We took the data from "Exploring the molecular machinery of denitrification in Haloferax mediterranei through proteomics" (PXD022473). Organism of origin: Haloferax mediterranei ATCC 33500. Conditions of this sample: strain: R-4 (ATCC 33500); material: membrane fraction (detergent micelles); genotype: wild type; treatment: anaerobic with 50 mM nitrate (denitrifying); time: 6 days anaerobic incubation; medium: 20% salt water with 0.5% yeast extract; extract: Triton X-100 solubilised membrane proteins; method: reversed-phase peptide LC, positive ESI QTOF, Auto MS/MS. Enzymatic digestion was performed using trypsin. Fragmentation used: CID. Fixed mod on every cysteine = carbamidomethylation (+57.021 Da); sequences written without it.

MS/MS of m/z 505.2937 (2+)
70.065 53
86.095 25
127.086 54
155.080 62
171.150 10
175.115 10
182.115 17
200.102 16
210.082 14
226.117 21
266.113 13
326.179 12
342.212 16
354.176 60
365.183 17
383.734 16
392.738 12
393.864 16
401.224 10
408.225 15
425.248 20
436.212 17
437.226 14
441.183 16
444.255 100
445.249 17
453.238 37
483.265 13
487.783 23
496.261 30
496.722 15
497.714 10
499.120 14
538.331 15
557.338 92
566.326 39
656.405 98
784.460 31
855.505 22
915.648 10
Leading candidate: GPAQVIPATR
How sure: 0.99
PTMs: none
Calculated monoisotopic mass: 1008.5716 Da
Precursor error: +1.2 ppm
Bonds covered: 6 of 9
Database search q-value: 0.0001
From protein: Elongation factor 2 (tef2, I3R1H0)
Location: 597-606
Organism: Haloferax mediterranei
Neutral mass: 1008.573 Da
Matched peaks:
70.065 53 Imm-P
86.095 25 Imm-L/I
127.086 54 a2
155.080 62 b2
171.150 10 n/a
175.115 10 y1
182.115 17 n/a
200.102 16 int AQ
210.082 14 n/a
226.117 21 b3
266.113 13 n/a
326.179 12 a4
342.212 16 n/a
354.176 60 b4
365.183 17 n/a
383.734 16 y7-H2O(2+)
392.738 12 y7(2+)
393.864 16 n/a
401.224 10 n/a
408.225 15 n/a
425.248 20 a5
436.212 17 b5-NH3
437.226 14 n/a
441.183 16 n/a
444.255 100 y4
445.249 17 n/a
453.238 37 b5
483.265 13 n/a
487.783 23 n/a
496.261 30 n/a
496.722 15 n/a
497.714 10 n/a
499.120 14 n/a
538.331 15 a6
557.338 92 y5
566.326 39 b6
656.405 98 y6
784.460 31 y7
855.505 22 y8
915.648 10 n/a